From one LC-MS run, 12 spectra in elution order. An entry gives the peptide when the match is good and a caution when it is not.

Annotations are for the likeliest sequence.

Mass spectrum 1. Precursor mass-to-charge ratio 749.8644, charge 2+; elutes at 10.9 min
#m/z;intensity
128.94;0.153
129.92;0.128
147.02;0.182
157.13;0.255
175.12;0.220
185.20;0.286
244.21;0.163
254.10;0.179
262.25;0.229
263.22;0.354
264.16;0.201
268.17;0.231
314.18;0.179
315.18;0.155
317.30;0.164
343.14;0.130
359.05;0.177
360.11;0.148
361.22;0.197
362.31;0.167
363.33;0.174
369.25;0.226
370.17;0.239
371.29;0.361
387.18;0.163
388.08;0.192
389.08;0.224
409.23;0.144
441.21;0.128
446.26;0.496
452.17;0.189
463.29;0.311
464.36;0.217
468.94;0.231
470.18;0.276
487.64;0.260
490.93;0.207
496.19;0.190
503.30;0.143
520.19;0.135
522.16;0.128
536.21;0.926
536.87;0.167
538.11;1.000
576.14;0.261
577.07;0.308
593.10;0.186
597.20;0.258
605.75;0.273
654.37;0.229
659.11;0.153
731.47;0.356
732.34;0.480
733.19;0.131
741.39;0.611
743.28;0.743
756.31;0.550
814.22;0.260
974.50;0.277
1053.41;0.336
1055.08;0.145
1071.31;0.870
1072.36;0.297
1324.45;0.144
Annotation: 175.12 y1 | 262.25 y2 | 446.26 y4 | 743.28 y7 | 756.31 b8 | 1053.41 b11 | 1324.45 b14 | 157.13 y1-H2O | 128.94 a1
Top hit: RVGPSSGDAPEPSSR
Reliability: good, 90%

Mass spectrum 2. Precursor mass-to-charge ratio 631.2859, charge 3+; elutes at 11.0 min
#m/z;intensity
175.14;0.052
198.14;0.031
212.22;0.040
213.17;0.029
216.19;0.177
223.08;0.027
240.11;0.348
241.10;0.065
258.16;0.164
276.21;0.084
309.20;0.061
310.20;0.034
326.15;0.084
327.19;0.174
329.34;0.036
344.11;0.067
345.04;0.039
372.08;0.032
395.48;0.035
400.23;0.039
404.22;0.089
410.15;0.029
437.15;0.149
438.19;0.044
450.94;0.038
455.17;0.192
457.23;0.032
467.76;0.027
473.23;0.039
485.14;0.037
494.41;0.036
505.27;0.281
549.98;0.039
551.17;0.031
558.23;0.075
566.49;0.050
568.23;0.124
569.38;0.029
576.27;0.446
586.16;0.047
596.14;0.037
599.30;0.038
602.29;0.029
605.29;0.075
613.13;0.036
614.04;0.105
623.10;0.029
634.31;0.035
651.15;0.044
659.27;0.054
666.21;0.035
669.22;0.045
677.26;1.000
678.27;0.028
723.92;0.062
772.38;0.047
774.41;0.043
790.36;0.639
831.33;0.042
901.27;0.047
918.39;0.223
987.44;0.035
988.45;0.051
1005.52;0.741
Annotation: 400.23 y3 | 566.49 y10++ | 723.92 y13++ | 774.41 y14++ | 327.19 b3-H2O
Top hit: ETNTDEAANDNM(ox)AVRPK
Reliability: good, 90%

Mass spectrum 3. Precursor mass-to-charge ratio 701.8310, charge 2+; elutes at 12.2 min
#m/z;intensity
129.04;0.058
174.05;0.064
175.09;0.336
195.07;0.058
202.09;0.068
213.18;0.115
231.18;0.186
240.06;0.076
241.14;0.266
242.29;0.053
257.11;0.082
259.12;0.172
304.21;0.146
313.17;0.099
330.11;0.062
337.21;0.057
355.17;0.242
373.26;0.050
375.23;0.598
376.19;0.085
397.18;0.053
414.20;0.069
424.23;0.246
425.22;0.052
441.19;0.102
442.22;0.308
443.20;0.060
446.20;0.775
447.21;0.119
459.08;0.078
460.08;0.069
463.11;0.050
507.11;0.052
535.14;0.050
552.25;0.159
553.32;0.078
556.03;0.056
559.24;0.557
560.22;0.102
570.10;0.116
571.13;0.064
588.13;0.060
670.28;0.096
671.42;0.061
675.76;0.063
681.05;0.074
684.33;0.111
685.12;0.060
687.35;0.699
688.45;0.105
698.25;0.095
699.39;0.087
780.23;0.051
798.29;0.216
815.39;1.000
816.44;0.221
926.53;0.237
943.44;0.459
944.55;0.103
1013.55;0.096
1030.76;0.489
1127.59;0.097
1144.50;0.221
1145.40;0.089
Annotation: 175.09 y1 | 304.21 y2 | 375.23 y3 | 446.20 y4 | 559.24 y5 | 687.35 y6 | 815.39 y7 | 943.44 y8 | 1144.50 y10 | 259.12 b2 | 588.13 b5 | 670.28 y6-NH3 | 798.29 y7-NH3 | 926.53 y8-NH3 | 1013.55 y9-NH3 | 1127.59 y10-NH3 | 241.14 b2-H2O | 355.17 b3-H2O | 442.22 b4-H2O | 570.10 b5-H2O | 698.25 b6-H2O | 231.18 a2 | 376.19 y3 13C | 447.21 y4 13C | 688.45 y6 13C | 816.44 y7 13C | 944.55 y8 13C | 1145.40 y10 13C
Top hit: EENSQQQLAAER
Reliability: firm, 99%

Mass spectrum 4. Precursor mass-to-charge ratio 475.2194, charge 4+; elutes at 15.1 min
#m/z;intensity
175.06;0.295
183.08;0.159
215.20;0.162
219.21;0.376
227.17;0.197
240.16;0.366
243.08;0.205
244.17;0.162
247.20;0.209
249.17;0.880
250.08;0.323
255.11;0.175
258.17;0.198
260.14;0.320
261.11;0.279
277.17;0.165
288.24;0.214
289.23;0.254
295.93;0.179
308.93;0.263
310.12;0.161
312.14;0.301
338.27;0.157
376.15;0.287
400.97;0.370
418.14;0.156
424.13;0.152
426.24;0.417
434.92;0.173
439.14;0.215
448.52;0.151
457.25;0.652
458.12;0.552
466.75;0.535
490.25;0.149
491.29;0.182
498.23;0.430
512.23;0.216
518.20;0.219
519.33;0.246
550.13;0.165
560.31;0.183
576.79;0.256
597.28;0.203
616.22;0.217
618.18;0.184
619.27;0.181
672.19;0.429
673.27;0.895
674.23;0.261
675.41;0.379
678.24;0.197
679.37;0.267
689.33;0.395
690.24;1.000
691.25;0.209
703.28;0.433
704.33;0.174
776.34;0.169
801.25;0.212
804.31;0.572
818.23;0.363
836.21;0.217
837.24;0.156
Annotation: 519.33 y4 | 260.14 y4++ | 673.27 y6 | 801.25 y7 | 175.06 b2 | 703.28 b7 | 690.24 b13++ | 674.23 y6 13C | 704.33 b7 13C
Top hit: SSSPASWSC(cam)FQPGLC(cam)VK
Reliability: fair, 80%

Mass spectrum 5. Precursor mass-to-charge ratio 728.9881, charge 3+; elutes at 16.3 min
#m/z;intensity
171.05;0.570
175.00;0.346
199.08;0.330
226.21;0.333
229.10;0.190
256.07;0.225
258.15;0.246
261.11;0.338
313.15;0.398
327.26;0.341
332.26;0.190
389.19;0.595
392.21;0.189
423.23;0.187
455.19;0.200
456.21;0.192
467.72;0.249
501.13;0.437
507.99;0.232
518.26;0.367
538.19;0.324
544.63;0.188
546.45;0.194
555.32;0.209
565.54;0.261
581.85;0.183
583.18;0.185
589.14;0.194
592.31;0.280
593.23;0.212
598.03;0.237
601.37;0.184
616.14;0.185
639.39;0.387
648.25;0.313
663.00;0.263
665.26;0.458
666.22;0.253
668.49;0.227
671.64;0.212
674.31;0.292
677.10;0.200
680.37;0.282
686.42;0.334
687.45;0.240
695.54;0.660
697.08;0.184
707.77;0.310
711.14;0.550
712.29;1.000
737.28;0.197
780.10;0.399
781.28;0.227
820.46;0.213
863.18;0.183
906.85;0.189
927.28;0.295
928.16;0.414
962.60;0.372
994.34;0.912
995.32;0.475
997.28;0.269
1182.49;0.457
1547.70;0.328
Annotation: 261.11 y2 | 332.26 y3 | 389.19 y4 | 518.26 y5 | 665.26 y6 | 994.34 y19++ | 663.00 y19+++ | 695.54 y20+++ | 199.08 b2 | 256.07 b3 | 313.15 b4 | 639.39 b7 | 648.25 y6-NH3 | 392.21 b5-H2O | 820.46 b9-NH3 | 171.05 a2 | 927.28 y8 or b18++ | 666.22 y6 13C
Top hit: TPGGPTKPTSSSC(cam)M(ox)DFEGANK
Reliability: firm, 99%

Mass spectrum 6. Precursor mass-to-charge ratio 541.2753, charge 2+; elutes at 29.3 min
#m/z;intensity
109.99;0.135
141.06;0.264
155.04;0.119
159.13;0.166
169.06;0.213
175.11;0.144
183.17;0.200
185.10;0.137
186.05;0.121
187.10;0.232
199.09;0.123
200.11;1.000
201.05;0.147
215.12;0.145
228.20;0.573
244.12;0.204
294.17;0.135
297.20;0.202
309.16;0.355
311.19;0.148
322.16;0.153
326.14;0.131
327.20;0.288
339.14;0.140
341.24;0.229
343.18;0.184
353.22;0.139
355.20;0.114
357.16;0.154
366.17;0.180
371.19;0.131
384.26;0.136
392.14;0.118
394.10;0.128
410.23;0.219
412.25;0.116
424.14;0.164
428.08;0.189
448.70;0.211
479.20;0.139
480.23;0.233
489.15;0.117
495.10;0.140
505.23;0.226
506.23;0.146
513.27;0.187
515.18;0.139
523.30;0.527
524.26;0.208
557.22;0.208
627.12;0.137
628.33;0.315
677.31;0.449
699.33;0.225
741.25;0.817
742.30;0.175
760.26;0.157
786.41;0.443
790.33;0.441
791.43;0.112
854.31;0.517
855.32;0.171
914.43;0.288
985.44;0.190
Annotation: 175.11 y1 | 480.23 y4 | 627.12 y5 | 741.25 y6 | 371.19 y6++ | 854.31 y7 | 228.20 b2 | 341.24 b3 | 200.11 a2 | 742.30 y6 13C | 855.32 y7 13C
Top hit: NLINM(ox)GFTR
Reliability: good, 95%

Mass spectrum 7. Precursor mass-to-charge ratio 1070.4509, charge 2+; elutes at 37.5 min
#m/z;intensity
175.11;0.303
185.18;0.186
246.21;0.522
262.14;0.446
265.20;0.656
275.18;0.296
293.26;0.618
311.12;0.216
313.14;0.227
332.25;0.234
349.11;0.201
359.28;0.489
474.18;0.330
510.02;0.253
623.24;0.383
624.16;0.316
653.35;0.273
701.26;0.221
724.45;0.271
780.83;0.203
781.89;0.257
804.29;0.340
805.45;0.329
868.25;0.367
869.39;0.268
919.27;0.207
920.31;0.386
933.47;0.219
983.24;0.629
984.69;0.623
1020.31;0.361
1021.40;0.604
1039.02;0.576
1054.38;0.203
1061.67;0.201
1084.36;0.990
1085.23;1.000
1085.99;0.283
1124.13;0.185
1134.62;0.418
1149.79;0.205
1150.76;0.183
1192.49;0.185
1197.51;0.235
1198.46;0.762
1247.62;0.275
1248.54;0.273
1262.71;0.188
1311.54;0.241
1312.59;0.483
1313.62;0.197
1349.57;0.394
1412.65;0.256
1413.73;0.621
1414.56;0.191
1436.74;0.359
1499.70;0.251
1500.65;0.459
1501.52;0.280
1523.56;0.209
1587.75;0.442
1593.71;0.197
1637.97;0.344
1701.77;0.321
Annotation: 175.11 y1 | 246.21 y2 | 359.28 y3 | 474.18 y4 | 868.25 y7 | 983.24 y8 | 1084.36 y9 | 1197.51 y10 | 1311.54 y11 | 1412.65 y12 | 1499.70 y13 | 293.26 b2 | 275.18 b2-H2O | 623.24 b5-H2O | 265.20 a2 | 1061.67 precursor-H2O++
Top hit: EYFNSSTNLTDSC(cam)M(ox)DLAR
Reliability: firm, 99%

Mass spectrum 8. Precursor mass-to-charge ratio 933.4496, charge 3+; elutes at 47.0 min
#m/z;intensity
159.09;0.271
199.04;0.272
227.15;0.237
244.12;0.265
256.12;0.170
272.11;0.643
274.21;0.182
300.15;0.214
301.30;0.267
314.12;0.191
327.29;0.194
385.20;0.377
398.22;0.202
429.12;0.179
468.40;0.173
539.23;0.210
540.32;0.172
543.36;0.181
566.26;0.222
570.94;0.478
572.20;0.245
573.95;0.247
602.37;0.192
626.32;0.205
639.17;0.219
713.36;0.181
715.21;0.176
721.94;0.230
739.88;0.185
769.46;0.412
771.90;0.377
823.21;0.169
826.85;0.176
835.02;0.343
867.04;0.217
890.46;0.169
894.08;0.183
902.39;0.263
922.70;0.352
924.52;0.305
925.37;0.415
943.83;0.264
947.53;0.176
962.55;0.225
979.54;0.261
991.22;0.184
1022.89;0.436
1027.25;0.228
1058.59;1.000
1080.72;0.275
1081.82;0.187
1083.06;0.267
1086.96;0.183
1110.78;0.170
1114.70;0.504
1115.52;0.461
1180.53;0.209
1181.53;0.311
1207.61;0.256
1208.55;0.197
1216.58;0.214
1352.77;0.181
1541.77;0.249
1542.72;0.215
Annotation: 244.12 y2 | 301.30 y3 | 1216.58 y11 | 1541.77 y14 | 922.70 y17++ | 1022.89 y19++ | 1114.70 y21++ | 1207.61 y22++ | 272.11 b3 | 385.20 b4 | 925.37 b17++ | 227.15 y2-NH3 | 543.36 a5 | 835.02 y15++ or y8 | 159.09 imm W | 1542.72 y14 13C
Top hit: AAEIWIASLSSQPIDHEDSTM(ox)QAGPK
Reliability: good, 90%

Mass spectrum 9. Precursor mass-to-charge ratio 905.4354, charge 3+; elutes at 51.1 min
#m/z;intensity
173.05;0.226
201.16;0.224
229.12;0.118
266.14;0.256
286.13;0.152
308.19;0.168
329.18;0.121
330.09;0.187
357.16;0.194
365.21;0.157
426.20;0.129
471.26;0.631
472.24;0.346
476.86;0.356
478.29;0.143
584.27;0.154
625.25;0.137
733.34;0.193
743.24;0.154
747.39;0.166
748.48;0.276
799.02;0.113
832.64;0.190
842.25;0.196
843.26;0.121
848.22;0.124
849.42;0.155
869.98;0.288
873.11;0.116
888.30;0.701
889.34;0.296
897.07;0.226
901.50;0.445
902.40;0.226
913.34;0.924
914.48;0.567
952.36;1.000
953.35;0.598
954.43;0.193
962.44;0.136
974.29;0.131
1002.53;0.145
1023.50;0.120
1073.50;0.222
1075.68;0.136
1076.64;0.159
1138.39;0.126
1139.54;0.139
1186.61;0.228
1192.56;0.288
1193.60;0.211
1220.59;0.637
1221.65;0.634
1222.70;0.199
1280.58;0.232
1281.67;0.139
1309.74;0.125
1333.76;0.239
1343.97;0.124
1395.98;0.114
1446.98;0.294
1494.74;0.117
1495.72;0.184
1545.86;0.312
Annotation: 952.36 y8 | 476.86 y8++ | 1138.39 y10 | 1494.74 y14 | 901.50 y17++ | 1186.61 y23++ | 743.24 b7 | 842.25 b8 | 913.34 b9 | 1220.59 b12 | 832.64 b17++ | 974.29 b20++ | 873.11 b18-H2O++ | 1192.56 y11-NH3 or a12 | 843.26 b8 13C | 914.48 b9 13C | 953.35 y8 13C
Top hit: ARDAAEEVAPPLPMGASVPSIDSM(ox)MR
Reliability: tentative, 55%
Other possibilities: ARDAAEEVAPPLPMGASVPSIDSMM(ox)R (speculative, 35%)

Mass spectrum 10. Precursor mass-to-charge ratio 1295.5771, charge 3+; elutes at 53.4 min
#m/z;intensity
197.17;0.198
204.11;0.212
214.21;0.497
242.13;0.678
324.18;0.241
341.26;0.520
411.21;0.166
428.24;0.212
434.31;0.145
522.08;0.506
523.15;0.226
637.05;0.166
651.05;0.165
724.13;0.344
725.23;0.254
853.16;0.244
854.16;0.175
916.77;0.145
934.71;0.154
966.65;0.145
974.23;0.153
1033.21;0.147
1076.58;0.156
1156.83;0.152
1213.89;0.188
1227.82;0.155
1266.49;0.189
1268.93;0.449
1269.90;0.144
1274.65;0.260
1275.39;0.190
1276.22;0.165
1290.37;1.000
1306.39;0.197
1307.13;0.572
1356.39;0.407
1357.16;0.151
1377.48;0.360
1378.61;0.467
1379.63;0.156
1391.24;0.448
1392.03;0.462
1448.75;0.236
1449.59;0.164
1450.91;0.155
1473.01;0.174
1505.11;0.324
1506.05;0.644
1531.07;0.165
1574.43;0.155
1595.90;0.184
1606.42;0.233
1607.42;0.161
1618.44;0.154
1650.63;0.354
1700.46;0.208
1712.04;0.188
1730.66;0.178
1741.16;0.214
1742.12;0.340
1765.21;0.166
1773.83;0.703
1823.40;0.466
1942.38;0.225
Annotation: 522.08 y4 | 637.05 y5 | 724.13 y6 | 853.16 y7 | 1377.48 y11 | 1448.75 y12 | 1306.39 y21++ | 1391.24 y23++ | 1505.11 y26++ | 242.13 b2 | 341.26 b3 | 428.24 b4 | 1274.65 b13 | 1574.43 b15 | 324.18 b3-NH3 | 411.21 b4-NH3 | 974.23 b10-NH3 | 214.21 a2 | 523.15 y4 13C | 1449.59 y12 13C
Top hit: QLVSC(cam)SSDGGIAVWNM(ox)DVSREEAPQWLESDSC(cam)QK
Reliability: good, 90%

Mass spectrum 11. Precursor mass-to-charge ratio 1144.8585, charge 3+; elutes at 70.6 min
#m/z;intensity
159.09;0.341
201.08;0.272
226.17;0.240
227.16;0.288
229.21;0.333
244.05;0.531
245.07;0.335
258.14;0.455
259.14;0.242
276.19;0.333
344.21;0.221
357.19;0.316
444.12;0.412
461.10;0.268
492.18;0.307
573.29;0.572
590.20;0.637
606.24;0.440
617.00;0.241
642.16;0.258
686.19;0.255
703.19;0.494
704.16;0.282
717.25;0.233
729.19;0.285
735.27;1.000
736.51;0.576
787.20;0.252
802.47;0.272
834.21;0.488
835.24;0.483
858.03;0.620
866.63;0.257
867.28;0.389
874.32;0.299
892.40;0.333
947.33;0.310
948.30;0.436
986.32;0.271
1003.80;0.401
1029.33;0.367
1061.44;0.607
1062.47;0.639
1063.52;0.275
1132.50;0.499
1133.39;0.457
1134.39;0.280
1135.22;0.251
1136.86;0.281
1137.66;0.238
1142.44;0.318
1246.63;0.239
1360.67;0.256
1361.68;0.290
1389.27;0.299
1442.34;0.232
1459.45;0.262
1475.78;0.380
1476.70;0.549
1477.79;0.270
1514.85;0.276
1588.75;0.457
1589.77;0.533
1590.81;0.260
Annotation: 276.19 y2 | 492.18 y4 | 606.24 y5 | 735.27 y6 | 834.21 y7 | 947.33 y8 | 1061.44 y9 | 1132.50 y10 | 1360.67 y12 | 1475.78 y13 | 1588.75 y14 | 461.10 b4 | 590.20 b5 | 703.19 b6 | 874.32 b8 | 866.63 b15++ | 717.25 y6-H2O | 444.12 b4-NH3 | 686.19 b6-NH3 | 986.32 b9-NH3 | 258.14 y2-H2O or b2-H2O | 704.16 b6 13C | 1589.77 y14 13C
Top hit: QM(ox)GQEIGNELDEQNEIIDDLANLVENTDEK
Reliability: firm, 99%

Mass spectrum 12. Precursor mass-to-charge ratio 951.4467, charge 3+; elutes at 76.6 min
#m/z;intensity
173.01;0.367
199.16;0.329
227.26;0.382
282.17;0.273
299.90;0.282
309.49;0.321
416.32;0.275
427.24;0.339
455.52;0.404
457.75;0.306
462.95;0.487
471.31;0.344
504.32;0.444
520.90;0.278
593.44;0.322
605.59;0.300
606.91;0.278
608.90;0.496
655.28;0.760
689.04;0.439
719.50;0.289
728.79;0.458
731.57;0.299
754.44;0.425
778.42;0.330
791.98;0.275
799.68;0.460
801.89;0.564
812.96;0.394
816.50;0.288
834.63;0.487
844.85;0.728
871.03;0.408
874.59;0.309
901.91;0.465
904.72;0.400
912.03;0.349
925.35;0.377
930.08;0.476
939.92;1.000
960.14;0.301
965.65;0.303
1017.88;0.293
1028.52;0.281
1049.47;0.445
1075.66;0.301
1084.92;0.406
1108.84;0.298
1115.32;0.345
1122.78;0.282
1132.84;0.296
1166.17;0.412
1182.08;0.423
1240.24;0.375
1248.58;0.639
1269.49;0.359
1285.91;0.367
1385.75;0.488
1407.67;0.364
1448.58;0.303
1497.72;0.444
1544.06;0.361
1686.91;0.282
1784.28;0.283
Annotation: 719.50 y5 | 1028.52 y8 | 728.79 y12++ | 504.32 b4 | 1115.32 b9 | 606.91 b10++ | 812.96 b14++ | 1108.84 y19-H2O++ or y19-NH3++
Top hit: YQVLDGEM(ox)YPPSVEEAPVLM(ox)HYPR
Reliability: good, 90%

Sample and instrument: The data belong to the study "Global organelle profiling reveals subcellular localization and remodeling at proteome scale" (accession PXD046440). Species listed for the study: Homo sapiens and Human coronavirus OC43. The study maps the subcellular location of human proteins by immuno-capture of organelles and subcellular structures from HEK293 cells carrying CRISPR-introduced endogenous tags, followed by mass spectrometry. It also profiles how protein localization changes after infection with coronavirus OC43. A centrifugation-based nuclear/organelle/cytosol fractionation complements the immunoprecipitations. Sample conditions: strain: HEK293; material: cells. The digestion used trypsin. Instrument = Orbitrap Fusion Lumos; fragmentation = HCD. Fragment masses are of low resolution, good to about 0.5 m/z.